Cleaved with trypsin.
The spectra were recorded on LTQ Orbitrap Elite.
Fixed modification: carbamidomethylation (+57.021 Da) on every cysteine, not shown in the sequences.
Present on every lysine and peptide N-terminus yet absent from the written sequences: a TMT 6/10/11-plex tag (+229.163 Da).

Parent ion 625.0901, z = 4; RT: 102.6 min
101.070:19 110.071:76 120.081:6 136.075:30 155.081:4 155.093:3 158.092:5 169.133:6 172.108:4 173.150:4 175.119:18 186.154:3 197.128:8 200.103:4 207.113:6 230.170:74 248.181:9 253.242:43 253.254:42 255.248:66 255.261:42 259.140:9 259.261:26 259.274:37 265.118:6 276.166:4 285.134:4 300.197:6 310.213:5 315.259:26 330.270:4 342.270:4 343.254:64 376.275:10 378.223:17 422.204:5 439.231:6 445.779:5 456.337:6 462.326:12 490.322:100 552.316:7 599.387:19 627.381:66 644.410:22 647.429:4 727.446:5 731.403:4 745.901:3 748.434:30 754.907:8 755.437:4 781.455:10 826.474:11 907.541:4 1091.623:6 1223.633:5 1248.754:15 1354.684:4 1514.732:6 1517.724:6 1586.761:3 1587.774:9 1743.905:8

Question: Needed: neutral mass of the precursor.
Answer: (m/z − 1.00728) × 4 = 2496.331 Da.

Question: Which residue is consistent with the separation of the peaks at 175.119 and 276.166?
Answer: They sit 101.047 apart, and that matches threonine (T) (residue mass 101.048).

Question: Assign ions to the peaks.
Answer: 175.119: y1 +R; 276.166: y2 +T; 439.231: y3 +Y; 552.316: y4 +L; 748.434: y6 +PV; 754.907: y10²⁺; 343.254: b1 +I; 490.322: b2 +F; 627.381: b3 +H; 755.437: b4 +Q; 378.223: b4²⁺; 826.474: b5 +A; 158.092: y1-NH3; 259.140: y2-NH3; 422.204: y3-NH3; 731.403: y6-NH3; 745.901: y10-H2O²⁺; 315.259: a1; 462.326: a2; 599.387: a3; 727.446: a4; 169.133: internal-PV-CO; 172.108: internal-QA-CO; 197.128: internal-PV; 200.103: internal-QA; 265.118: internal-YT; 285.134: internal-FH; 310.213: internal-PVL; 101.070: Imm-Q; 110.071: Imm-H; 120.081: Imm-F; 136.075: Imm-Y; 230.170: cleaved tag

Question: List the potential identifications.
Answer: IFHQAYENCKPVLYTR
Posterior probability: 99%

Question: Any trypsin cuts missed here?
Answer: It has none.

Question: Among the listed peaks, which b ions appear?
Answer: b1, b2, b3, b4 and b5.

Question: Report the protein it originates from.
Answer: Small subunit ribosomal protein S7 (MGAL_10B003314, A0A8B6E118), residues 132 to 147.

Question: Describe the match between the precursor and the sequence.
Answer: The computed m/z is 625.0911; the error is therefore -1.6 ppm.